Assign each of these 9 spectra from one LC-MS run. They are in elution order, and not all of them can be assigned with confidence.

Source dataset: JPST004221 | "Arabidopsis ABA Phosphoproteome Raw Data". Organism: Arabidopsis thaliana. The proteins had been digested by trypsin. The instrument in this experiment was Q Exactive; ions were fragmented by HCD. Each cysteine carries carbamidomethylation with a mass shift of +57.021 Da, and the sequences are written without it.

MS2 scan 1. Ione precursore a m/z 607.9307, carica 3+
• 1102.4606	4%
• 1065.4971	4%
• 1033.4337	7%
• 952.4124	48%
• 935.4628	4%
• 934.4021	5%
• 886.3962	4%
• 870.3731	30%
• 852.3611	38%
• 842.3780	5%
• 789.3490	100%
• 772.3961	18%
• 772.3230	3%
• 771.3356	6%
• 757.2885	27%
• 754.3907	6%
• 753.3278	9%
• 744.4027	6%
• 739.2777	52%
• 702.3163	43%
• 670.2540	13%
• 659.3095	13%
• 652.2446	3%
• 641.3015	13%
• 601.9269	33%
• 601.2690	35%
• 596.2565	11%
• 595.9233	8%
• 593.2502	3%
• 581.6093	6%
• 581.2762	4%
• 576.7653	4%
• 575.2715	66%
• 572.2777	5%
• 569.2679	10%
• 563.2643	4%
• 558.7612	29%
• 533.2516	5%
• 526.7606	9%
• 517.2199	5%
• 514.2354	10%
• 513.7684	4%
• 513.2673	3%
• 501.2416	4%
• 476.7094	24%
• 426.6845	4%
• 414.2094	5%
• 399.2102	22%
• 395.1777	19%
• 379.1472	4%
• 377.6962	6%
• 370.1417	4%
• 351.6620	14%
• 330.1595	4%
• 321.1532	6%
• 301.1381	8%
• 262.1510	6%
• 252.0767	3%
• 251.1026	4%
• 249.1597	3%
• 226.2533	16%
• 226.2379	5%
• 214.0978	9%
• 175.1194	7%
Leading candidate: RTSS(ph)SASLYSTSDHSR (prob. 0.45); RTS(ph)SSASLYSTSDHSR (prob. 0.30); RTSSS(ph)ASLYSTSDHSR (prob. 0.10); RT(ph)SSSASLYSTSDHSR (prob. 0.10)
The peaks do not settle the modification site.
Ion assignments (top candidate): y(1) at 175.1194, y(2) at 262.1510, y(3) at 399.2102, y(4) at 514.2354, y(5) at 601.2690, y(5)++ at 301.1381, y(6) at 702.3163, y(6)++ at 351.6620, y(7) at 789.3490, y(7)++ at 395.1777, y(8) at 952.4124, y(8)++ at 476.7094, y(9) at 1065.4971, y(9)++ at 533.2516, y(10)++ at 576.7653, b(6) at 670.2540, b(7) at 757.2885, b(7)++ at 379.1472, b(8) at 870.3731, b(9) at 1033.4337, b(9)++ at 517.2199, y(7)-H2O at 771.3356, y(7)-NH3 at 772.3230, y(8)-H2O at 934.4021, b(4)-H3PO4 at 414.2094, b(5)-H3PO4 at 501.2416, b(6)-H3PO4 at 572.2777, b(6)-H2O at 652.2446, b(7)-H3PO4 at 659.3095, b(7)-H2O at 739.2777, b(7)-H3PO4++ at 330.1595, b(7)-H2O++ at 370.1417, b(8)-H3PO4 at 772.3961, b(8)-H2O at 852.3611, b(8)-H2O++ at 426.6845, b(9)-H3PO4 at 935.4628, b(10)-H2O at 1102.4606, a(8) at 842.3780, parent-H3PO4+++ at 575.2715, parent-H2O+++ at 601.9269, int YS at 251.1026

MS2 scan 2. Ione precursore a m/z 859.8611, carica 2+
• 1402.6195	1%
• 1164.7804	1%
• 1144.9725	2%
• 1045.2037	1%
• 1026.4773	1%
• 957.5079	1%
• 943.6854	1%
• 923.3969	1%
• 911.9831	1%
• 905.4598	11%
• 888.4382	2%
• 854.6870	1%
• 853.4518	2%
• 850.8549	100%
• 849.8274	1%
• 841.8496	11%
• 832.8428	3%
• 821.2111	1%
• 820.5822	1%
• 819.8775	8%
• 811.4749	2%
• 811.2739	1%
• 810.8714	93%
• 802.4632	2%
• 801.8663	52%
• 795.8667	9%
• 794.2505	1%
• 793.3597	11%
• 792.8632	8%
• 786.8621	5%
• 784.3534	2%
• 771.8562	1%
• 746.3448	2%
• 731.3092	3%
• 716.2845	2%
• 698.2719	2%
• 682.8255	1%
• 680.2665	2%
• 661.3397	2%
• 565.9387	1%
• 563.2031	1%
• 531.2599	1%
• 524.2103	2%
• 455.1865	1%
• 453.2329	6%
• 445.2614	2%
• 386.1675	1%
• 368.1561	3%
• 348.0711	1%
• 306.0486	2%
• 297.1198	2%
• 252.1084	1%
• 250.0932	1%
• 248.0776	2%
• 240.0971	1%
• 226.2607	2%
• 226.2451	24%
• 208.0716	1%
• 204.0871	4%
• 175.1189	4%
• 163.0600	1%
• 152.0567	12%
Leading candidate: EQGASSSS(ph)PFSENRR (prob. 0.85); EQGASSS(ph)SPFSENRR (prob. 0.10)
The peaks do not settle the modification site.
Modified residues: phosphorylation on S8
Precursor error: +1.1 ppm
Matched intensity: 55%
Bond coverage: 6 of 14
Protein: Protein ENHANCED DISEASE RESISTANCE 4 (EDR4, Q9FHK4)
Residues the ladder does not order: E1-Q2, G3-A4, S5-S8, P9-F10, S11-E12, N13-R14
Ion assignments (top candidate): y(1) at 175.1189, y(3) at 445.2614, y(5) at 661.3397, y(7) at 905.4598, y(7)++ at 453.2329, y(13)++ at 731.3092, b(4) at 386.1675, y(7)-NH3 at 888.4382, y(9)-H3PO4++ at 531.2599, y(14)-H3PO4++ at 746.3448, b(2)-H2O at 240.0971, b(3)-H2O at 297.1198, b(4)-H2O at 368.1561, b(5)-H2O at 455.1865, b(8)-H3PO4 at 716.2845, parent-H3PO4++ at 810.8714, parent-H2O++ at 850.8549

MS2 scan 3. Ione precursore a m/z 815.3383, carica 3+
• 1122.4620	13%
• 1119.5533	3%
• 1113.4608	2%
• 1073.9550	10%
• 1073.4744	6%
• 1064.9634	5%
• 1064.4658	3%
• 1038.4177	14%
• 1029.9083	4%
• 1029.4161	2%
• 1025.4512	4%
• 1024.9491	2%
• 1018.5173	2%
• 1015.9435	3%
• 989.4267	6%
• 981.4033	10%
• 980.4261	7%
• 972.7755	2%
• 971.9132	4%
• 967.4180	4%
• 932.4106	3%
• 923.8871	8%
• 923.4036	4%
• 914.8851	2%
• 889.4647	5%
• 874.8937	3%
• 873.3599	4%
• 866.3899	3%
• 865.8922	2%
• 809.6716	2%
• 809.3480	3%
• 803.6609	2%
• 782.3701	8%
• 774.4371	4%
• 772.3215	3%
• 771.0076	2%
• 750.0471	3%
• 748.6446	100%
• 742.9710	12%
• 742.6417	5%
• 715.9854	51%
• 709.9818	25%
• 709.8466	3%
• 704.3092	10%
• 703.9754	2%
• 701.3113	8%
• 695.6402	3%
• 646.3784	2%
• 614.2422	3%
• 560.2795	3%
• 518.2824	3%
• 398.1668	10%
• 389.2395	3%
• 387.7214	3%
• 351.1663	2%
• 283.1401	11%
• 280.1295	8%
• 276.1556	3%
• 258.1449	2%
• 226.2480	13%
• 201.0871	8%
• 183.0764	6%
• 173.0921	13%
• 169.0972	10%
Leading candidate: EAPANDTDNTS(ph)ETEDQKELEK (prob. 0.85); EAPANDTDNT(ph)SETEDQKELEK (prob. 0.15)
The peaks do not settle the modification site.
Modified residues: phosphorylation on S11
Precursor error: +0.8 ppm
Matched intensity: 57%
Bond coverage: 14 of 20
Residues the ladder does not order: P3-A4, D8-T10, S11-E12, T13-E14, E20-K21
Ion assignments (top candidate): y(2) at 276.1556, y(3) at 389.2395, y(4) at 518.2824, y(5) at 646.3784, y(6) at 774.4371, y(6)++ at 387.7214, y(7) at 889.4647, y(9) at 1119.5533, y(9)++ at 560.2795, y(14)++ at 873.3599, y(15)++ at 923.8871, y(16)++ at 981.4033, y(17)++ at 1038.4177, y(19)++ at 1122.4620, y(19)+++ at 748.6446, y(20)+++ at 772.3215, b(2) at 201.0871, b(10) at 1029.4161, y(2)-H2O at 258.1449, y(15)-H3PO4++ at 874.8937, y(16)-H3PO4++ at 932.4106, y(17)-H3PO4++ at 989.4267, y(17)-NH3++ at 1029.9083, y(18)-H3PO4++ at 1024.9491, y(19)-H3PO4++ at 1073.4744, y(19)-H2O++ at 1113.4608, b(2)-H2O at 183.0764, b(3)-H2O at 280.1295, b(4)-H2O at 351.1663, b(17)-H3PO4++ at 914.8851, a(2) at 173.0921, int PAN at 283.1401, int PAND at 398.1668, int PANDTD at 614.2422, y(18)-H3PO4++ iso1 at 1025.4512

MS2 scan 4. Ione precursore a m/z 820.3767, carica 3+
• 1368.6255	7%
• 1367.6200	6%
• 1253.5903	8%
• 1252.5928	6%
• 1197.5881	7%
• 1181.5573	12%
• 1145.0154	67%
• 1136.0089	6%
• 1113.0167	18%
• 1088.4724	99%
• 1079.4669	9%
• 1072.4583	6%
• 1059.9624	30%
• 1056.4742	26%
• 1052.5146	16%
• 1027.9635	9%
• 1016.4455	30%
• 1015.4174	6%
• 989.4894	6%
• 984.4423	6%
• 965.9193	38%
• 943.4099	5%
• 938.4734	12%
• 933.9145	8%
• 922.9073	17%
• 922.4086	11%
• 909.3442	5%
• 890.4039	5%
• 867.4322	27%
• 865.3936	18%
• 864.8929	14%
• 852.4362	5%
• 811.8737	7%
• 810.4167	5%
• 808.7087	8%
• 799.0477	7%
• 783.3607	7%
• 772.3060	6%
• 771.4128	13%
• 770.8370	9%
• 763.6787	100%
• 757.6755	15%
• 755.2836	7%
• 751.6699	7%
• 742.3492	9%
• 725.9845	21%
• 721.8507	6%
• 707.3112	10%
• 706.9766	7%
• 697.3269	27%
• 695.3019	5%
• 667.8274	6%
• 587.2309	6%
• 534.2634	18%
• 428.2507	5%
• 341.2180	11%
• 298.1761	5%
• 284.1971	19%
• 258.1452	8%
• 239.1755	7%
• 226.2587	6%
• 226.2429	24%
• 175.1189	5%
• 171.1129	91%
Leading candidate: AVLGSTSDYCAHHAHCSVM(ox)IVK (prob. 0.90)
Modified residues: oxidation on M19
Precursor error: -4.4 ppm
Matched intensity: 68%
Bond coverage: 12 of 21
Residues the ladder does not order: A1-V2, C10-A11, H13-A14, C16-K22
Ion assignments: y(7) at 852.4362, y(8) at 989.4894, y(10) at 1197.5881, y(11)++ at 667.8274, y(13)++ at 783.3607, y(14)++ at 864.8929, y(15)++ at 922.4086, y(16)++ at 965.9193, y(17)++ at 1016.4455, y(18)++ at 1059.9624, y(19)++ at 1088.4724, y(19)+++ at 725.9845, y(20)++ at 1145.0154, y(20)+++ at 763.6787, b(2) at 171.1129, b(3) at 284.1971, b(4) at 341.2180, b(5) at 428.2507, y(15)-CH4SO++ at 890.4039, y(17)-CH4SO++ at 984.4423, y(18)-CH4SO++ at 1027.9635, y(19)-CH4SO++ at 1056.4742, y(19)-H2O++ at 1079.4669, y(20)-CH4SO++ at 1113.0167, y(20)-H2O++ at 1136.0089, parent-CH4SO+++ at 799.0477, int LGS at 258.1452, y(14)++ iso1 at 865.3936, y(15)++ iso1 at 922.9073

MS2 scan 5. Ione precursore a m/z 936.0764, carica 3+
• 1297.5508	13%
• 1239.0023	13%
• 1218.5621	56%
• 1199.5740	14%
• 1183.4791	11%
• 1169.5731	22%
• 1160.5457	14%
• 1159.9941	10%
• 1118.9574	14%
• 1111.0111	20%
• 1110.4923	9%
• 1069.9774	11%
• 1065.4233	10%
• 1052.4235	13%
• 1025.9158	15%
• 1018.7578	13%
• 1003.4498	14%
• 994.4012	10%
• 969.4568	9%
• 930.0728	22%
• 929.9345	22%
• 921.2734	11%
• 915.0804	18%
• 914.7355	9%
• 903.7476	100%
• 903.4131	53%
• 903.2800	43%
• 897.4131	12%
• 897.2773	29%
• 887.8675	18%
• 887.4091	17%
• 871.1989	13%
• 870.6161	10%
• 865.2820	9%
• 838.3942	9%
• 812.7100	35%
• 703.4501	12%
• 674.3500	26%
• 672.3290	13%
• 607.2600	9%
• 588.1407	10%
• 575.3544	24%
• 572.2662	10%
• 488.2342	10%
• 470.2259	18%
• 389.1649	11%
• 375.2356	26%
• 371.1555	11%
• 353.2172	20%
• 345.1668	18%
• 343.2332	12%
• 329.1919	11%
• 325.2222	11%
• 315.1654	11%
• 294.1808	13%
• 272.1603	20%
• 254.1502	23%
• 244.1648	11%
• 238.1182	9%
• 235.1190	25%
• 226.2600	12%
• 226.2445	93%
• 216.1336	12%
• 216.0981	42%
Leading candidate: GTETVSKPVM(ox)DNGSGDS(ph)DDDKPLAFK (prob. 0.35); GTETVSKPVM(ox)DNGS(ph)GDSDDDKPLAFK (prob. 0.25); anything else (prob. 0.40)
The peaks do not settle the modification site.
Ion assignments (top candidate): y(2) at 294.1808, y(5) at 575.3544, y(6) at 703.4501, y(19)++ at 1052.4235, y(21)++ at 1159.9941, b(4) at 389.1649, b(5) at 488.2342, y(19)-H3PO4++ at 1003.4498, y(21)-H3PO4++ at 1111.0111, y(22)-H3PO4++ at 1160.5457, b(4)-H2O at 371.1555, b(5)-H2O at 470.2259, b(11)-H2O++ at 572.2662, parent-H3PO4+++ at 903.4131, parent-CH4SO+++ at 914.7355, parent-H2O+++ at 930.0728, int KPV at 325.2222, parent-H3PO4+++ iso1 at 903.7476

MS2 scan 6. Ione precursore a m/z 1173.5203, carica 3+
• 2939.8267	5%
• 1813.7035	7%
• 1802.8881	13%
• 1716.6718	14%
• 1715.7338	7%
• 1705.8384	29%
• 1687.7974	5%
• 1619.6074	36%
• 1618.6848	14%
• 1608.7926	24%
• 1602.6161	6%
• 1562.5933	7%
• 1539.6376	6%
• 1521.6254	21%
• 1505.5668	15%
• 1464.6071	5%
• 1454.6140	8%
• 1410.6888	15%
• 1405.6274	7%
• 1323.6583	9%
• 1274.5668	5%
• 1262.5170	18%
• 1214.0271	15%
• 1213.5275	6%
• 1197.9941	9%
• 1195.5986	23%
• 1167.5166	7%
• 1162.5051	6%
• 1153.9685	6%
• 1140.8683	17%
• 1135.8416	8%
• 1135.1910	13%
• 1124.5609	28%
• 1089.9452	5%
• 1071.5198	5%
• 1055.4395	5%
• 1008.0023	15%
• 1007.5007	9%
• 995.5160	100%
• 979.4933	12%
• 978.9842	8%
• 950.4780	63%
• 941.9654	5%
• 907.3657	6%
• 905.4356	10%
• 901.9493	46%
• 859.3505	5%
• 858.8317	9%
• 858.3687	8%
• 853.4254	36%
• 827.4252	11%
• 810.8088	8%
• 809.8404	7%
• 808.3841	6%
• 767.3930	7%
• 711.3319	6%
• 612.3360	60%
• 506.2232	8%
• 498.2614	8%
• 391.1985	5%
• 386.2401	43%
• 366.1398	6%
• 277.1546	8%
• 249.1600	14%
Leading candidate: YLNDYES(ph)SHSTGAGGPPPPTSQAEPASQPEPAAK (prob. 0.35); YLNDYESS(ph)HSTGAGGPPPPTSQAEPASQPEPAAK (prob. 0.30); YLNDYESSHS(ph)TGAGGPPPPTSQAEPASQPEPAAK (prob. 0.25); YLNDYESSHST(ph)GAGGPPPPTSQAEPASQPEPAAK (prob. 0.10)
The peaks do not settle the modification site.
Ion assignments (top candidate): y(4) at 386.2401, y(6) at 612.3360, y(8) at 827.4252, y(10) at 995.5160, y(10)++ at 498.2614, y(11) at 1124.5609, y(12) at 1195.5986, y(13) at 1323.6583, y(14) at 1410.6888, y(16) at 1608.7926, y(17) at 1705.8384, y(17)++ at 853.4254, y(18) at 1802.8881, y(18)++ at 901.9493, y(19)++ at 950.4780, y(20)++ at 978.9842, y(21)++ at 1007.5007, y(23)++ at 1071.5198, b(2) at 277.1546, b(3) at 391.1985, b(4) at 506.2232, b(13) at 1505.5668, b(14) at 1562.5933, b(15) at 1619.6074, b(16) at 1716.6718, b(16)++ at 858.8317, b(17) at 1813.7035, b(17)++ at 907.3657, b(23)++ at 1197.9941, b(24)++ at 1262.5170, y(19)-NH3++ at 941.9654, b(14)-H3PO4 at 1464.6071, b(15)-H3PO4 at 1521.6254, b(16)-H3PO4 at 1618.6848, b(16)-H3PO4++ at 809.8404, b(17)-H3PO4 at 1715.7338, b(17)-H3PO4++ at 858.3687, b(21)-NH3++ at 1089.9452, b(22)-NH3++ at 1153.9685, b(24)-H3PO4++ at 1213.5275, a(2) at 249.1600, parent-H3PO4+++ at 1140.8683, parent-H2O+++ at 1167.5166, y(20)++ iso1 at 979.4933, y(21)++ iso1 at 1008.0023, b(24)-H3PO4++ iso1 at 1214.0271

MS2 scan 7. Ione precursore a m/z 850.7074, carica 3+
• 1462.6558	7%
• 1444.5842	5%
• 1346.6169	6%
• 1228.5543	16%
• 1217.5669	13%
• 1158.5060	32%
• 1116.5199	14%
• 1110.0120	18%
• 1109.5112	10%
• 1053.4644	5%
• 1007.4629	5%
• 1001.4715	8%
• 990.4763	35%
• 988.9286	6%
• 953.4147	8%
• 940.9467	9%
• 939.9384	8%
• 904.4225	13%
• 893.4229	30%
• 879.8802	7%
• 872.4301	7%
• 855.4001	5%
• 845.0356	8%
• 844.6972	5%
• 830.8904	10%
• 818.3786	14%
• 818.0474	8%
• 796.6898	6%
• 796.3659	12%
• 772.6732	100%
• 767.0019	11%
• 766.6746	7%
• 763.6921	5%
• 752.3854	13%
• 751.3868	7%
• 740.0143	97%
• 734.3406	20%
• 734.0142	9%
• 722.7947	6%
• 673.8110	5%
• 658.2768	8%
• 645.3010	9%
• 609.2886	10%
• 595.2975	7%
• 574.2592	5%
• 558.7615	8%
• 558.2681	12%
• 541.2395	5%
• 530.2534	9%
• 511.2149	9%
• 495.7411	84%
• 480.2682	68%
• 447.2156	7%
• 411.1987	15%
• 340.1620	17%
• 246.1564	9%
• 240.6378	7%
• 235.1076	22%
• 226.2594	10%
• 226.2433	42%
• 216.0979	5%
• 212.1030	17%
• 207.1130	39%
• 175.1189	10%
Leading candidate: YAPNQAFSQVETGS(ph)PPSNDPHAR (prob. 0.99)
Modified residues: phosphorylation on S14
Precursor error: +1.2 ppm
Matched intensity: 73%
Bond coverage: 14 of 22
Residues the ladder does not order: Y1-A2, P3-Q5, S8-Q9, T12-S14, S17-N18, P20-H21
Ion assignments: y(1) at 175.1189, y(2) at 246.1564, y(4) at 480.2682, y(4)++ at 240.6378, y(5) at 595.2975, y(7) at 796.3659, y(8) at 893.4229, y(8)++ at 447.2156, y(9) at 990.4763, y(9)++ at 495.7411, y(12)++ at 658.2768, y(13) at 1444.5842, y(13)++ at 722.7947, y(16)++ at 879.8802, y(17)++ at 953.4147, y(18)++ at 988.9286, y(21)++ at 1158.5060, y(21)+++ at 772.6732, b(2) at 235.1076, b(5) at 574.2592, b(6) at 645.3010, b(9) at 1007.4629, y(10)-H3PO4++ at 530.2534, y(11)-H3PO4 at 1116.5199, y(11)-H3PO4++ at 558.7615, y(12)-H3PO4++ at 609.2886, y(13)-H3PO4 at 1346.6169, y(13)-H3PO4++ at 673.8110, y(16)-H3PO4++ at 830.8904, y(17)-H3PO4++ at 904.4225, y(18)-H3PO4++ at 939.9384, y(21)-H3PO4++ at 1109.5112, b(11)-H2O at 1217.5669, b(14)-H3PO4 at 1462.6558, a(2) at 207.1130, parent-H3PO4+++ at 818.0474, parent-H2O+++ at 844.6972, parent-NH3+++ at 845.0356, int PN at 212.1030, int SQ at 216.0979, int PNQ at 340.1620, int APNQ at 411.1987, int PPSND at 511.2149, int PNQAF at 558.2681, parent-H3PO4+++ iso1 at 818.3786, y(21)-H3PO4++ iso1 at 1110.0120

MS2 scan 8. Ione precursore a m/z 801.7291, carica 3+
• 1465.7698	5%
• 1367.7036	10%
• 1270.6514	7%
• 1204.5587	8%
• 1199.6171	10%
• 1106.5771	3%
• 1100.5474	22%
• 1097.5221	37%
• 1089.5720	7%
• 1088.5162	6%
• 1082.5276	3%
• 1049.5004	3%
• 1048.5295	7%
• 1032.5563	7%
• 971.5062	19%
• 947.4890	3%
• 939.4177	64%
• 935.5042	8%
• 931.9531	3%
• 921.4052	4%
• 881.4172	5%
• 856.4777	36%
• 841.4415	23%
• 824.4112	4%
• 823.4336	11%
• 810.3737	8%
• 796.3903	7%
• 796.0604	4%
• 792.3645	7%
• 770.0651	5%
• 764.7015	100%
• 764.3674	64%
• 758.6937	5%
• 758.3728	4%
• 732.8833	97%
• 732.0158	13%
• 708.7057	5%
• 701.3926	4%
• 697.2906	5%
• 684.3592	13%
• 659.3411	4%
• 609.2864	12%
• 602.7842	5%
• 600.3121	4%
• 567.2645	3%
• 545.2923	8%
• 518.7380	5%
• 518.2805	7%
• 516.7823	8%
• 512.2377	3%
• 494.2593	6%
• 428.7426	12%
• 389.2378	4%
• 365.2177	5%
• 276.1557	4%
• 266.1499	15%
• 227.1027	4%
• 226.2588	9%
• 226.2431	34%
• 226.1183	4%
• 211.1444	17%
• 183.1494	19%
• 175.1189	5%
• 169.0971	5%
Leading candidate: KVSS(ph)QSIEPPAVEDPQIELEK (prob. 0.55); KVS(ph)SQSIEPPAVEDPQIELEK (prob. 0.30); KVSSQS(ph)IEPPAVEDPQIELEK (prob. 0.10)
The peaks do not settle the modification site.
Ion assignments (top candidate): y(2) at 276.1557, y(3) at 389.2378, y(4) at 518.2805, y(7) at 856.4777, y(7)++ at 428.7426, y(8) at 971.5062, y(9) at 1100.5474, y(10) at 1199.6171, y(10)++ at 600.3121, y(11) at 1270.6514, y(12) at 1367.7036, y(12)++ at 684.3592, y(13)++ at 732.8833, y(19)++ at 1088.5162, b(6) at 697.2906, b(7) at 810.3737, b(8) at 939.4177, b(9)++ at 518.7380, b(10)++ at 567.2645, b(11) at 1204.5587, b(11)++ at 602.7842, y(9)-H2O at 1082.5276, b(2)-NH3 at 211.1444, b(7)-H2O at 792.3645, b(8)-H3PO4 at 841.4415, b(8)-H2O at 921.4052, b(11)-H3PO4 at 1106.5771, parent-NH3+++ at 796.0604, int PA at 169.0971, int PQ at 226.1183, int EP at 227.1027, int PPA at 266.1499, int PPAV at 365.2177, int PPAVE at 494.2593, int PAVED at 512.2377, int PPAVED at 609.2864, parent-NH3+++ iso1 at 796.3903

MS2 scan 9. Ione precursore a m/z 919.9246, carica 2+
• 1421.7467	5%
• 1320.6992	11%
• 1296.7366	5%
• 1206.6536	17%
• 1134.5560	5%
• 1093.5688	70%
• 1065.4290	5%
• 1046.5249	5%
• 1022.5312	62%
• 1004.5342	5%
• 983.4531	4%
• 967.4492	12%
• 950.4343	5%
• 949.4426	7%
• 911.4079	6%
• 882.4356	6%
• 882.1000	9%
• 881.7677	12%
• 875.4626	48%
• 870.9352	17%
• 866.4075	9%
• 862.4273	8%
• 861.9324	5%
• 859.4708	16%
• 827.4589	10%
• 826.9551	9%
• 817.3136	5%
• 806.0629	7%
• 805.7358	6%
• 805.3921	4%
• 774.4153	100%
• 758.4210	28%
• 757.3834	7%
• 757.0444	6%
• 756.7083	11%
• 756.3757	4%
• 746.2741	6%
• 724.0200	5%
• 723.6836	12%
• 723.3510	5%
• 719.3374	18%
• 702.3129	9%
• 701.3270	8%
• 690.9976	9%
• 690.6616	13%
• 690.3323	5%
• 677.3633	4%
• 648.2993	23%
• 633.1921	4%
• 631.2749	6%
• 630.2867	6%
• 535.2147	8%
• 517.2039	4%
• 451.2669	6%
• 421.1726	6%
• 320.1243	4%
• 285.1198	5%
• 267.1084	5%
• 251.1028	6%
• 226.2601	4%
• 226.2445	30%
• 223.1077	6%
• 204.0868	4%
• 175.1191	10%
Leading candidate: SYS(ph)TNLAFTPPEYLR (prob. 0.85); S(ph)YSTNLAFTPPEYLR (prob. 0.10)
The peaks do not settle the modification site.
Modified residues: phosphorylation on S3
Precursor error: +3.2 ppm
Matched intensity: 61%
Bond coverage: 11 of 14
Residues the ladder does not order: S1-Y2, P11-E12, Y13-L14
Ion assignments (top candidate): y(1) at 175.1191, y(3) at 451.2669, y(5) at 677.3633, y(6) at 774.4153, y(7) at 875.4626, y(8) at 1022.5312, y(9) at 1093.5688, y(10) at 1206.6536, y(11) at 1320.6992, y(12) at 1421.7467, b(2) at 251.1028, b(5) at 633.1921, b(6) at 746.2741, b(7) at 817.3136, b(9) at 1065.4290, y(6)-NH3 at 757.3834, b(3)-H3PO4 at 320.1243, b(4)-H3PO4 at 421.1726, b(5)-H3PO4 at 535.2147, b(6)-H3PO4 at 648.2993, b(7)-H3PO4 at 719.3374, b(8)-H3PO4 at 866.4075, b(9)-H3PO4 at 967.4492, a(2) at 223.1077, parent-H3PO4++ at 870.9352, parent-NH3++ at 911.4079